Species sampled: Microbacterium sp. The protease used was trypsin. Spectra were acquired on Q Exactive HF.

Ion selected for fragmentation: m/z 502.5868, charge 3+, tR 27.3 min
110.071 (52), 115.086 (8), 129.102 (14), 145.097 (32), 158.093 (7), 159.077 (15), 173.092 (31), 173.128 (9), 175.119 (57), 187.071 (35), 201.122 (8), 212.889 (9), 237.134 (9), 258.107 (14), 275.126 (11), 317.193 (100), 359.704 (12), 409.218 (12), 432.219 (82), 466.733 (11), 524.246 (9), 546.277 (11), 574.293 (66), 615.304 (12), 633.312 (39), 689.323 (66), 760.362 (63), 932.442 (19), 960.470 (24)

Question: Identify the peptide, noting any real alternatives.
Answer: ATVHHSLADAADAAR (0.99)

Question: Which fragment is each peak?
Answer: 175.119: y1, 317.193: y3, 432.219: y4, 574.293: y6, 689.323: y7, 760.362: y8, 960.470: y10, 173.092: b2, 409.218: b4, 546.277: b5, 633.312: b6, 466.733: b9++, 158.093: y1-NH3, 615.304: b6-H2O, 145.097: a2, 159.077: internal AD-CO, 173.128: internal TV-CO, 187.071: internal AD, 201.122: internal TV, 237.134: internal VH, 258.107: internal ADA, 275.126: internal HH, 110.071: imm H

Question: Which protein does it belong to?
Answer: Bifunctional folylpolyglutamate synthase/dihydrofolate synthase (NMQ05_07640, A0ACD4BAM3, Microbacterium maritypicum), residues 398 to 412; number of other genes with the same peptide: 2.

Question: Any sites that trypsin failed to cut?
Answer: No.

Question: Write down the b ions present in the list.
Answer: b2, b4, b5, b6 and b9.